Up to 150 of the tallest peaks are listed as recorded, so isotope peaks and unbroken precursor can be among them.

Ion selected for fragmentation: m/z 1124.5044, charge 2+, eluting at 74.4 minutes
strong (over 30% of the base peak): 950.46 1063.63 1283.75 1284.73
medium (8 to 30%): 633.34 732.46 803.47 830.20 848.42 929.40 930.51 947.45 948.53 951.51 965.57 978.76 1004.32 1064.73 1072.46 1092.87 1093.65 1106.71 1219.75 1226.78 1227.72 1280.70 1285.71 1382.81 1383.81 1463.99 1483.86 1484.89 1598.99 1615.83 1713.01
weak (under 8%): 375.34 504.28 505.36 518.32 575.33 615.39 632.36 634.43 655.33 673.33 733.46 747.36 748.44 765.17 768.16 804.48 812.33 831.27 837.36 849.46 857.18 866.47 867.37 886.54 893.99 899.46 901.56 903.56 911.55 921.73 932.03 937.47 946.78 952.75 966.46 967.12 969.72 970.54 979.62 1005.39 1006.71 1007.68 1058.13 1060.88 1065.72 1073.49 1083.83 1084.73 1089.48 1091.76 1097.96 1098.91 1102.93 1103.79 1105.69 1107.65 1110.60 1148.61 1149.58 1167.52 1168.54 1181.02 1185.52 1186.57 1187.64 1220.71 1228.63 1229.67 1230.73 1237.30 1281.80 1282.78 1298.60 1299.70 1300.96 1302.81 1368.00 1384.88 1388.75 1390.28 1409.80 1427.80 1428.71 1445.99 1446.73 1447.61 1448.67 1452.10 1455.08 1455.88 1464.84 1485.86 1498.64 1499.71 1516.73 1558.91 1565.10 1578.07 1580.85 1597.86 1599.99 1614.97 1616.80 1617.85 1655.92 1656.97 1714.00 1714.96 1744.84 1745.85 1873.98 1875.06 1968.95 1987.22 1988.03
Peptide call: EYGGEGGDTVGYIM(ox)AVEELSR
Assignment confidence: 99%
Mods: oxidation on M14 | Elemental formula: C95H146N24O37S | Calculated monoisotopic mass: 2247.0001 Da | Share of listed intensity explained: 63% | Bonds covered: 15 of 20 | Source protein: Butyryl-CoA dehydrogenase (bcd2, Q18AQ1) | Organism: Clostridioides difficile | Order taken from the database: E1-Y2, G3-E5, L19-R21
Marked peaks:
m/z 375.34: y3 +LSR
m/z 504.28: y4 +E
m/z 633.34: y5 +E
m/z 732.46: y6 +V
m/z 803.47: y7 +A
m/z 950.46: y8 +M(ox)
m/z 1063.63: y9 +I
m/z 1226.78: y10 +Y
m/z 1283.75: y11 +G
m/z 1382.81: y12 +V
m/z 1483.86: y13 +T
m/z 1598.99: y14 +D
m/z 1655.92: y15 +G
m/z 1713.01: y16 +G
m/z 978.76: y19++ +GGE
m/z 866.47: b9
m/z 965.57: b10 +V
m/z 1185.52: b12 +GY
m/z 1298.60: b13 +I
m/z 1516.73: b15 +M(ox)A
m/z 1615.83: b16 +V
m/z 1744.84: b17 +E
m/z 1873.98: b18 +E
m/z 615.39: y5-H2O
m/z 1580.85: y14-H2O
m/z 518.32: b5-H2O
m/z 575.33: b6-H2O
m/z 632.36: b7-H2O
m/z 747.36: b8-H2O
m/z 848.42: b9-H2O
m/z 947.45: b10-H2O
m/z 1167.52: b12-H2O
m/z 1280.70: b13-H2O
m/z 1498.64: b15-H2O
m/z 1597.86: b16-H2O
m/z 1968.95: b19-H2O
m/z 505.36: y4 isotope
m/z 634.43: y5 isotope
m/z 804.48: y7 isotope
m/z 849.46: b9-H2O isotope
m/z 948.53: b10-H2O isotope
m/z 951.51: y8 isotope
m/z 966.46: b10 isotope
m/z 1064.73: y9 isotope
m/z 1168.54: b12-H2O isotope
m/z 1186.57: b12 isotope
m/z 1227.72: y10 isotope
m/z 1281.80: b13-H2O isotope
m/z 1284.73: y11 isotope
m/z 1299.70: b13 isotope
m/z 1383.81: y12 isotope
m/z 1484.89: y13 isotope
m/z 1599.99: y14 isotope
m/z 1616.80: b16 isotope
m/z 1656.97: y15 isotope
m/z 1714.00: y16 isotope
m/z 1745.85: b17 isotope

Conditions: The sample was obtained from Clostridioides difficile 630. Sample details: strain: 630Δerm; material: cells; extract: cytosolic protein fraction; medium: brain heart infusion (BHI) complex medium; time: late exponential phase; internal standard: 15N-labelled cells grown on 15N-CDCM. Digestion protease: trypsin. Precursors were fragmented using CID; instrument: LTQ Orbitrap Velos. Expect fragment mass errors of up to 0.5 m/z.